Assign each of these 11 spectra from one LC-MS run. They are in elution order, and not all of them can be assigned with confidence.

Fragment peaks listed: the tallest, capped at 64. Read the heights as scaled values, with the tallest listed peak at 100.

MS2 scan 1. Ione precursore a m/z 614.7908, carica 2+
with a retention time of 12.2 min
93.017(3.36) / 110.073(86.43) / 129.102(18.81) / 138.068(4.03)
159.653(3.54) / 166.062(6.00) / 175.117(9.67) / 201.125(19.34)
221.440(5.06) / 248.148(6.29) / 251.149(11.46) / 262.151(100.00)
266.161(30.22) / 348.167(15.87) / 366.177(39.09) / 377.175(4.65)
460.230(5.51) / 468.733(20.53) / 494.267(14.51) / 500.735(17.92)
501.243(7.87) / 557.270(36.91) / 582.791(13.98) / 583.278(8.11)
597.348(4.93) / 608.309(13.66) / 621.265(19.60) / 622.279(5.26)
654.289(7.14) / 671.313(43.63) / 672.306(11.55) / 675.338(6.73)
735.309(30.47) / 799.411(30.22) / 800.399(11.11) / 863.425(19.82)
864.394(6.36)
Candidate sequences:
* DIHKNPM[Oxidation]DSR, probability 99%
Elemental formula: C49H81N17O18S
Intensity explained: 69%
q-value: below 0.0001
Protein match: DNA-directed RNA polymerase subunit beta (rpoB, Q04IK6)
Order not fixed by the main ion series: P6-M7
Annotation:
93.017(3.36) = unassigned / 110.073(86.43) = imm H / 129.102(18.81) = unassigned / 138.068(4.03) = unassigned
159.653(3.54) = unassigned / 166.062(6.00) = unassigned / 175.117(9.67) = y1 / 201.125(19.34) = a2
221.440(5.06) = unassigned / 248.148(6.29) = unassigned / 251.149(11.46) = IH internal / 262.151(100.00) = y2
266.161(30.22) = HK internal / 348.167(15.87) = b3-18 / 366.177(39.09) = b3 / 377.175(4.65) = y3
460.230(5.51) = unassigned / 468.733(20.53) = y8-64^2 / 494.267(14.51) = b4 / 500.735(17.92) = y8^2
501.243(7.87) = unassigned / 557.270(36.91) = y9^2 / 582.791(13.98) = precursor-64^2 / 583.278(8.11) = unassigned
597.348(4.93) = unassigned / 608.309(13.66) = b5 / 621.265(19.60) = y5 / 622.279(5.26) = unassigned
654.289(7.14) = unassigned / 671.313(43.63) = unassigned / 672.306(11.55) = unassigned / 675.338(6.73) = unassigned
735.309(30.47) = y6 / 799.411(30.22) = unassigned / 800.399(11.11) = unassigned / 863.425(19.82) = unassigned
864.394(6.36) = unassigned

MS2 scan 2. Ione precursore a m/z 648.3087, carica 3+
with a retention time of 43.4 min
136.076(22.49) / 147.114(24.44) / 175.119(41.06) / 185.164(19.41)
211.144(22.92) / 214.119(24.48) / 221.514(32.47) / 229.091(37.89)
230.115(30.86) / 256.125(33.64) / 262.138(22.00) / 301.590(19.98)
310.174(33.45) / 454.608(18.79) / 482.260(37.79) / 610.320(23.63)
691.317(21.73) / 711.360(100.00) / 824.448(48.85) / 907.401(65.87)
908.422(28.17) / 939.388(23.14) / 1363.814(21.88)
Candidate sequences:
* SSVNNSNNNSTITQTAYK, probability 90%
Elemental formula: C78H127N25O33
Intensity explained: 55%
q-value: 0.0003
Protein match: Serine protease (SPD_2068, A0A0H2ZQD7)
Order not fixed by the main ion series: S1-T11, T15-A16
Annotation:
136.076(22.49) = imm Y / 147.114(24.44) = y1 / 175.119(41.06) = unassigned / 185.164(19.41) = unassigned
211.144(22.92) = unassigned / 214.119(24.48) = VN internal / 221.514(32.47) = unassigned / 229.091(37.89) = NN internal
230.115(30.86) = TQ internal / 256.125(33.64) = b3-18 / 262.138(22.00) = unassigned / 301.590(19.98) = unassigned
310.174(33.45) = y2 / 454.608(18.79) = unassigned / 482.260(37.79) = y4 / 610.320(23.63) = y5
691.317(21.73) = unassigned / 711.360(100.00) = y6 / 824.448(48.85) = y7 / 907.401(65.87) = unassigned
908.422(28.17) = unassigned / 939.388(23.14) = unassigned / 1363.814(21.88) = unassigned

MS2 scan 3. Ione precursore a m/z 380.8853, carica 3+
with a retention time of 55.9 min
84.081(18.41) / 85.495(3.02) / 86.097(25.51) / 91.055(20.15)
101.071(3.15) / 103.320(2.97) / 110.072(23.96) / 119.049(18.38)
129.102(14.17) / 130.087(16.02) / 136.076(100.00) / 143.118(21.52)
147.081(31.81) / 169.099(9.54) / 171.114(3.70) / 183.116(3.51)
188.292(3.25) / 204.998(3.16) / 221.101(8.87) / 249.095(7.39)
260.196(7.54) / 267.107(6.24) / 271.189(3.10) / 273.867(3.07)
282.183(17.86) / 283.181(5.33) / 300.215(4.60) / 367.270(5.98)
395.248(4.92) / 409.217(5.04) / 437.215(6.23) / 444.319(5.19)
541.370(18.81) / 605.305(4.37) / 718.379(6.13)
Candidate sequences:
* YGIEHPALIK, probability 90%
Elemental formula: C54H85N13O14
Intensity explained: 67%
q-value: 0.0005
Protein match: Arginine--tRNA ligase (argS, Q04I94)
Order not fixed by the main ion series: Y1-H5, A7-L8, I9-K10
Annotation:
84.081(18.41) = imm K-17 / 85.495(3.02) = unassigned / 86.097(25.51) = imm L/I / 91.055(20.15) = unassigned
101.071(3.15) = unassigned / 103.320(2.97) = unassigned / 110.072(23.96) = imm H / 119.049(18.38) = unassigned
129.102(14.17) = y1-18 / 130.087(16.02) = y1-17 / 136.076(100.00) = imm Y / 143.118(21.52) = GI-28 internal
147.081(31.81) = unassigned / 169.099(9.54) = PA internal / 171.114(3.70) = GI internal / 183.116(3.51) = unassigned
188.292(3.25) = unassigned / 204.998(3.16) = unassigned / 221.101(8.87) = unassigned / 249.095(7.39) = unassigned
260.196(7.54) = y2 / 267.107(6.24) = EH internal / 271.189(3.10) = y5^2 / 273.867(3.07) = unassigned
282.183(17.86) = PAL internal / 283.181(5.33) = unassigned / 300.215(4.60) = unassigned / 367.270(5.98) = unassigned
395.248(4.92) = unassigned / 409.217(5.04) = unassigned / 437.215(6.23) = GIEH internal / 444.319(5.19) = y4
541.370(18.81) = y5 / 605.305(4.37) = unassigned / 718.379(6.13) = unassigned

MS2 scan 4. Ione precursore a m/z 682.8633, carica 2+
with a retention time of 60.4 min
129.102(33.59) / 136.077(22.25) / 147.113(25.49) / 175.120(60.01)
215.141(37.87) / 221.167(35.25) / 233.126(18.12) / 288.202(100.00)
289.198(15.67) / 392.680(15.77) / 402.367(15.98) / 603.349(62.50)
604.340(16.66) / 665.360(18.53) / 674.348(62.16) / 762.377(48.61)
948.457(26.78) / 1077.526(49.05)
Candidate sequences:
* RFLETDVSEIR, probability 90%
Elemental formula: C59H97N17O20
Intensity explained: 62%
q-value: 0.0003
Protein match: UDP-glucose 4-epimerase (cap4J, A0A0H2UNF8)
Order not fixed by the main ion series: R1-L3, E4-D6, V7-E9
Annotation:
129.102(33.59) = unassigned / 136.077(22.25) = unassigned / 147.113(25.49) = unassigned / 175.120(60.01) = y1
215.141(37.87) = unassigned / 221.167(35.25) = unassigned / 233.126(18.12) = unassigned / 288.202(100.00) = y2
289.198(15.67) = unassigned / 392.680(15.77) = unassigned / 402.367(15.98) = unassigned / 603.349(62.50) = y5
604.340(16.66) = unassigned / 665.360(18.53) = unassigned / 674.348(62.16) = precursor-17^2 / 762.377(48.61) = b6
948.457(26.78) = y8 / 1077.526(49.05) = b9

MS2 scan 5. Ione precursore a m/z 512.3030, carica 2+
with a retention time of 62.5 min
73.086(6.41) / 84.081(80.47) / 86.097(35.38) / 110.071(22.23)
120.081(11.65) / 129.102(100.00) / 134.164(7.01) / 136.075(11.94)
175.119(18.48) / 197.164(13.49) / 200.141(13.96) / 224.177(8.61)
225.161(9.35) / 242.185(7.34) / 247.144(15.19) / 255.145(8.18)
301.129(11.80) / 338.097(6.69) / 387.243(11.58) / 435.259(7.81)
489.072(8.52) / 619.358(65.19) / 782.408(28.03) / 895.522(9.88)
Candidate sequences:
* KLYPSLFR, probability 90%
Elemental formula: C50H78N12O11
Intensity explained: 55%
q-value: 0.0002
Protein match: Glucose-6-phosphate 1-dehydrogenase (zwf, O54537)
Order not fixed by the main ion series: K1-L2, P4-F7
Annotation:
73.086(6.41) = unassigned / 84.081(80.47) = imm K-17 / 86.097(35.38) = imm L/I / 110.071(22.23) = unassigned
120.081(11.65) = imm F / 129.102(100.00) = unassigned / 134.164(7.01) = unassigned / 136.075(11.94) = imm Y
175.119(18.48) = y1 / 197.164(13.49) = unassigned / 200.141(13.96) = unassigned / 224.177(8.61) = b2-18
225.161(9.35) = b2-17 / 242.185(7.34) = b2 / 247.144(15.19) = unassigned / 255.145(8.18) = unassigned
301.129(11.80) = unassigned / 338.097(6.69) = unassigned / 387.243(11.58) = b3-18 / 435.259(7.81) = unassigned
489.072(8.52) = unassigned / 619.358(65.19) = y5 / 782.408(28.03) = y6 / 895.522(9.88) = unassigned

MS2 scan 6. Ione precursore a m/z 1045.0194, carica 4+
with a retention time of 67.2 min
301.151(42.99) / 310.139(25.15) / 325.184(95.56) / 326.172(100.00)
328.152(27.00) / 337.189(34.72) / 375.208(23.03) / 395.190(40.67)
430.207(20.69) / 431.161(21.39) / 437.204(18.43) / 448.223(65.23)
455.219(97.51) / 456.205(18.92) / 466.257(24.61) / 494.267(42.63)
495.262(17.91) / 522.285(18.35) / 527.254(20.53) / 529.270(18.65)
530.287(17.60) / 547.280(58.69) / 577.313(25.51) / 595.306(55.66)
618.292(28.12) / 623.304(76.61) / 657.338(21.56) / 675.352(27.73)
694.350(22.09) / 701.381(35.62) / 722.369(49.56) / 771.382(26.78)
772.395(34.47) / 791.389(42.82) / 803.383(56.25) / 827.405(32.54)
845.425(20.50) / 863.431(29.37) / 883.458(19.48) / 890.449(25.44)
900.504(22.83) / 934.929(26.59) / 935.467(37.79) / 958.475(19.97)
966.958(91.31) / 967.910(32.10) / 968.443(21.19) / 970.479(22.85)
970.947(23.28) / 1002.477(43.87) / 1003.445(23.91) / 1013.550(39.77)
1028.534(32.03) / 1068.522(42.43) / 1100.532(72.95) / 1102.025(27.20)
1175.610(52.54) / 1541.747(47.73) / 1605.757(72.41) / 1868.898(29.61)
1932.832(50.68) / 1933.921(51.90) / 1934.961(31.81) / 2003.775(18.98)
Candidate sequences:
* TAQFVQSTPVQPAPAPEVEPVAPTEPM[Oxidation]ADFQQASQNKPK, probability 90%
Elemental formula: C184H286N48O61S
Intensity explained: 52%
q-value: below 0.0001
Protein match: Cell division protein FtsA (ftsA, A0A0H2ZPT5)
Order not fixed by the main ion series: T1-Q3, S7-T8, P9-E19, P20-V21, P23-E25, P26-D29, Q32-A33, S34-K39
Annotation:
301.151(42.99) = b3 / 310.139(25.15) = unassigned / 325.184(95.56) = PVQ internal / 326.172(100.00) = PEV internal
328.152(27.00) = unassigned / 337.189(34.72) = unassigned / 375.208(23.03) = unassigned / 395.190(40.67) = PAPE internal
430.207(20.69) = b4-18 / 431.161(21.39) = unassigned / 437.204(18.43) = unassigned / 448.223(65.23) = b4
455.219(97.51) = unassigned / 456.205(18.92) = unassigned / 466.257(24.61) = unassigned / 494.267(42.63) = unassigned
495.262(17.91) = unassigned / 522.285(18.35) = unassigned / 527.254(20.53) = unassigned / 529.270(18.65) = b5-18
530.287(17.60) = unassigned / 547.280(58.69) = b5 / 577.313(25.51) = unassigned / 595.306(55.66) = PVAPTE internal
618.292(28.12) = unassigned / 623.304(76.61) = PAPEVE internal / 657.338(21.56) = b6-18 / 675.352(27.73) = b6
694.350(22.09) = unassigned / 701.381(35.62) = y6 / 722.369(49.56) = unassigned / 771.382(26.78) = y14-64^2
772.395(34.47) = unassigned / 791.389(42.82) = unassigned / 803.383(56.25) = y14^2 / 827.405(32.54) = unassigned
845.425(20.50) = b8-18 / 863.431(29.37) = b8 / 883.458(19.48) = y8-17 / 890.449(25.44) = unassigned
900.504(22.83) = y8 / 934.929(26.59) = unassigned / 935.467(37.79) = unassigned / 958.475(19.97) = unassigned
966.958(91.31) = y17^2 / 967.910(32.10) = unassigned / 968.443(21.19) = unassigned / 970.479(22.85) = y18-64^2
970.947(23.28) = unassigned / 1002.477(43.87) = y18^2 / 1003.445(23.91) = unassigned / 1013.550(39.77) = unassigned
1028.534(32.03) = y9 / 1068.522(42.43) = unassigned / 1100.532(72.95) = y20^2 / 1102.025(27.20) = unassigned
1175.610(52.54) = y10 / 1541.747(47.73) = unassigned / 1605.757(72.41) = y14 / 1868.898(29.61) = y17-64
1932.832(50.68) = unassigned / 1933.921(51.90) = unassigned / 1934.961(31.81) = unassigned / 2003.775(18.98) = unassigned

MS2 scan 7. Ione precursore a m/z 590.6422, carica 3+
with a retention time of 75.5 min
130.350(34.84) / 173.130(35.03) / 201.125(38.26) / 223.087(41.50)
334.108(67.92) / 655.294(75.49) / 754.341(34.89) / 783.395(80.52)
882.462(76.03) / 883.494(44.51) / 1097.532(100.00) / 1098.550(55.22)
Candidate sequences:
* ISMDILSQVSETYRK, probability 60%
Annotation:
130.350(34.84) = unassigned / 173.130(35.03) = a2 / 201.125(38.26) = b2 / 223.087(41.50) = unassigned
334.108(67.92) = SMD internal / 655.294(75.49) = unassigned / 754.341(34.89) = unassigned / 783.395(80.52) = y6
882.462(76.03) = y7 / 883.494(44.51) = unassigned / 1097.532(100.00) = unassigned / 1098.550(55.22) = unassigned

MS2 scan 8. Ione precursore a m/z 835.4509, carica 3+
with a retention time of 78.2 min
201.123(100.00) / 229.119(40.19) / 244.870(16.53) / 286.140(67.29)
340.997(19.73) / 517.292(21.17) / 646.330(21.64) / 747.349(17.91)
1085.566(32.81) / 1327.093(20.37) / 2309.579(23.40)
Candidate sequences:
* DLGLQSLHLLTNNPDKVEQLEK, probability 60%
Annotation:
201.123(100.00) = a2 / 229.119(40.19) = b2 / 244.870(16.53) = unassigned / 286.140(67.29) = b3
340.997(19.73) = unassigned / 517.292(21.17) = y4 / 646.330(21.64) = y5 / 747.349(17.91) = unassigned
1085.566(32.81) = y9 / 1327.093(20.37) = unassigned / 2309.579(23.40) = unassigned

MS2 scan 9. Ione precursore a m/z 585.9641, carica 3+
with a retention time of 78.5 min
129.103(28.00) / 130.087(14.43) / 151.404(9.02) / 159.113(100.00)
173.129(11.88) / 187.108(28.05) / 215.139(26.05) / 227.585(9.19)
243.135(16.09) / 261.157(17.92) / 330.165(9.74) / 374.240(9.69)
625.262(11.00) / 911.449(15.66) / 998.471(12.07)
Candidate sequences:
* SVIESIESHLDGDLNK, probability 90%
Elemental formula: C74H122N20O29
Intensity explained: 87%
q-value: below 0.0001
Protein match: DNA-directed RNA polymerase subunit beta (rpoB, Q04IK6)
Order not fixed by the main ion series: S1-V2, I3-E7, H9-D13, N15-K16
Annotation:
129.103(28.00) = y1-18 / 130.087(14.43) = y1-17 / 151.404(9.02) = unassigned / 159.113(100.00) = a2
173.129(11.88) = unassigned / 187.108(28.05) = b2 / 215.139(26.05) = IE-28 internal / 227.585(9.19) = unassigned
243.135(16.09) = IE internal / 261.157(17.92) = y2 / 330.165(9.74) = IES internal / 374.240(9.69) = y3
625.262(11.00) = unassigned / 911.449(15.66) = y8 / 998.471(12.07) = y9

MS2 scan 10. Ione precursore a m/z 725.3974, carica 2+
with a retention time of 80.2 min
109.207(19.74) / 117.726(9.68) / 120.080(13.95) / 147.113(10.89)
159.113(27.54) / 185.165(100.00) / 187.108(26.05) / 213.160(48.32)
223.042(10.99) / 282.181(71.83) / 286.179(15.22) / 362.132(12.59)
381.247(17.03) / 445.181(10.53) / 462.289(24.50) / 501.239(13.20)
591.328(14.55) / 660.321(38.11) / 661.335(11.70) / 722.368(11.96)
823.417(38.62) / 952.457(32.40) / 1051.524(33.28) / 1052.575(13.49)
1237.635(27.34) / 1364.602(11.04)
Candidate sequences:
* VLSVVETMETTLK, probability 99%
Elemental formula: C63H112N14O22S
Intensity explained: 73%
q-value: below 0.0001
Protein match: Alpha-galactosidase (aga, A0A0H2ZLX3)
Order not fixed by the main ion series: V1-L2, S3-V4, T10-L12
Annotation:
109.207(19.74) = unassigned / 117.726(9.68) = unassigned / 120.080(13.95) = unassigned / 147.113(10.89) = y1
159.113(27.54) = SV-28 internal / 185.165(100.00) = a2 / 187.108(26.05) = SV internal / 213.160(48.32) = b2
223.042(10.99) = unassigned / 282.181(71.83) = b3-18 / 286.179(15.22) = unassigned / 362.132(12.59) = unassigned
381.247(17.03) = b4-18 / 445.181(10.53) = unassigned / 462.289(24.50) = y4 / 501.239(13.20) = unassigned
591.328(14.55) = y5 / 660.321(38.11) = unassigned / 661.335(11.70) = unassigned / 722.368(11.96) = y6
823.417(38.62) = y7 / 952.457(32.40) = y8 / 1051.524(33.28) = y9 / 1052.575(13.49) = unassigned
1237.635(27.34) = y11 / 1364.602(11.04) = unassigned

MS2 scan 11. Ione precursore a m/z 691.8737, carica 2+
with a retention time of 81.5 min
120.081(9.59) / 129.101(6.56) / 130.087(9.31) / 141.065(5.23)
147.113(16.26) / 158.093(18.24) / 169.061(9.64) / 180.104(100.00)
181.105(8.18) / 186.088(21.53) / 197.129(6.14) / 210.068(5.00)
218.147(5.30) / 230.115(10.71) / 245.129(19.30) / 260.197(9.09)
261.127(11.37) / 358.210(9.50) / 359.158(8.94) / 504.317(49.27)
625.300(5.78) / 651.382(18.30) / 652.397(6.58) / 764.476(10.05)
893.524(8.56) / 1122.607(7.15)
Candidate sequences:
* LM[Oxidation]TQEIFPFIK, probability 99%
Elemental formula: C66H103N13O17S
Intensity explained: 46%
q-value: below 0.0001
Protein match: site-specific DNA-methyltransferase (adenine-specific) (SPD_0782, A0A0H2ZMF0)
Order not fixed by the main ion series: L1-M2, T3-Q4, P8-F9
Annotation:
120.081(9.59) = imm F / 129.101(6.56) = y1-18 / 130.087(9.31) = y1-17 / 141.065(5.23) = unassigned
147.113(16.26) = y1 / 158.093(18.24) = unassigned / 169.061(9.64) = unassigned / 180.104(100.00) = unassigned
181.105(8.18) = unassigned / 186.088(21.53) = unassigned / 197.129(6.14) = b2-64 / 210.068(5.00) = unassigned
218.147(5.30) = unassigned / 230.115(10.71) = unassigned / 245.129(19.30) = unassigned / 260.197(9.09) = y2
261.127(11.37) = b2 / 358.210(9.50) = IFP internal / 359.158(8.94) = TQE internal / 504.317(49.27) = y4
625.300(5.78) = unassigned / 651.382(18.30) = y5 / 652.397(6.58) = unassigned / 764.476(10.05) = y6
893.524(8.56) = y7 / 1122.607(7.15) = y9

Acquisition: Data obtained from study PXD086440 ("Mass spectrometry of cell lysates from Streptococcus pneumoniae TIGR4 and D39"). Species in the dataset: Streptococcus pneumoniae TIGR4 and Streptococcus pneumoniae D39. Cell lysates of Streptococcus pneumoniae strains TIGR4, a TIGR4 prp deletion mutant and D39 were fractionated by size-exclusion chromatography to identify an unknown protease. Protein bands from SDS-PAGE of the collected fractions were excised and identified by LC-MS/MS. Sample conditions: strain: TIGR4; genotype: wild type; material: cell lysate; extract: size-exclusion fractions 4-5, >10 kDa, SDS-PAGE band. Protease for the digest: trypsin. Data were collected on Q Exactive HF.